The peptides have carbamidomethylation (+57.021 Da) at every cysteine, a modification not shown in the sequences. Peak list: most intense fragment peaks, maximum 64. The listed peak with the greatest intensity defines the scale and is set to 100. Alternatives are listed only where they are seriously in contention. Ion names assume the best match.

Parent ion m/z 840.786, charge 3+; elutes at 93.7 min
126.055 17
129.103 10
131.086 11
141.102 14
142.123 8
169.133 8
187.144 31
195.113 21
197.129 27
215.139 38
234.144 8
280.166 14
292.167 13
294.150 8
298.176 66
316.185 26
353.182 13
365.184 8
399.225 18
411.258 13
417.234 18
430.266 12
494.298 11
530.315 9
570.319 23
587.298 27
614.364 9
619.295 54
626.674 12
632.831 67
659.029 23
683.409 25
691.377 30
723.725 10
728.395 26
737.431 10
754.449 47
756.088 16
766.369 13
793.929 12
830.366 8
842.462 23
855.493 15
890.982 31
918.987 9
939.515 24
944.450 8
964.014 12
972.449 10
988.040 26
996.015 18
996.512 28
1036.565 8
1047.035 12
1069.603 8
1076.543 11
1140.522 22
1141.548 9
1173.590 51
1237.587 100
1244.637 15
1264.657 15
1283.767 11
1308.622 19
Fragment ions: 129.103: y1-H2O, 294.150: y2, 365.184: y3, 587.298: y12-CH4SO++, 619.295: y12++, 766.369: y7-CH4SO, 830.366: y7, 918.987: y18++, 972.449: y9, 1140.522: y11, 1173.590: y12-CH4SO, 1237.587: y12, 1283.767: b13, 1308.622: y13
Best match: GITTLTPVSTKLAPPAAASYSQAM(ox)K (probable, 90%)
Molecular formula: C111H186N28O36S; Calculated mass: 2519.3305 Da; Matched intensity: 27%; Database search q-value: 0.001; From protein: Protein MMF1, mitochondrial (MMF1, P40185); Position in protein: 17-41; Precursor neutral mass: 2519.336 Da; Stretches of unproven order: G1-P7, V8-L12, P15-A16, S19-Q22, M24-K25

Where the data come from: The biological material was derived from Saccharomyces cerevisiae. Conditions of this sample: material: mitochondria. For digestion, trypsin was used. The peptides were measured on Orbitrap Exploris 480.